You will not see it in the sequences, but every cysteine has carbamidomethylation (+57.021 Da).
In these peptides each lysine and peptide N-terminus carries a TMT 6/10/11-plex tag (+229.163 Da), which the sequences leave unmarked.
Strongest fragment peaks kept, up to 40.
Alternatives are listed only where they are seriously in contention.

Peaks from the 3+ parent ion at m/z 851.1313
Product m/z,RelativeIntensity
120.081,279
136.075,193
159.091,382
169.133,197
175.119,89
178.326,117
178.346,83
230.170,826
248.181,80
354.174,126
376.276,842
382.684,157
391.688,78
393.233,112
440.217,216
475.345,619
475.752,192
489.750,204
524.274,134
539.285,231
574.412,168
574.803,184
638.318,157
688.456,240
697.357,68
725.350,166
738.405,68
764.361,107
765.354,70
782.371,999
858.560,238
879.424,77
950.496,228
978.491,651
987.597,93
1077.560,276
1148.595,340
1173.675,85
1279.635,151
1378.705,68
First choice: YMNSGPVVAMVWEGLNVVK [0.99]
Chemical formula: C111[13C]8H189N25[15N]2O30S2
Theoretical neutral mass: 2550.3744 Da
Intensity explained: 75%
Backbone bonds with an ion: 17 of 18
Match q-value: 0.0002
Order not fixed by the main ion series: G14-L15
Annotation: 376.28 is y1 | 475.35 is y2 | 574.41 is y3 | 688.46 is y4 | 858.56 is y6 | 987.60 is y7 | 1173.68 is y8 | 393.23 is b1 | 524.27 is b2 | 638.32 is b3 | 725.35 is b4 | 782.37 is b5 | 879.42 is b6 | 978.49 is b7 | 1077.56 is b8 | 1148.60 is b9 | 1279.64 is b10 | 1378.71 is b11 | 764.36 is b5-H2O | 697.36 is a4 | 950.50 is a7 | 136.08 is imm. Y | 159.09 is imm. W | 230.17 is whole tag

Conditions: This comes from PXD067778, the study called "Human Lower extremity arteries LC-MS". This one is from Homo sapiens. The sample was digested using trypsin. Acquired on TripleTOF 5600 with HCD.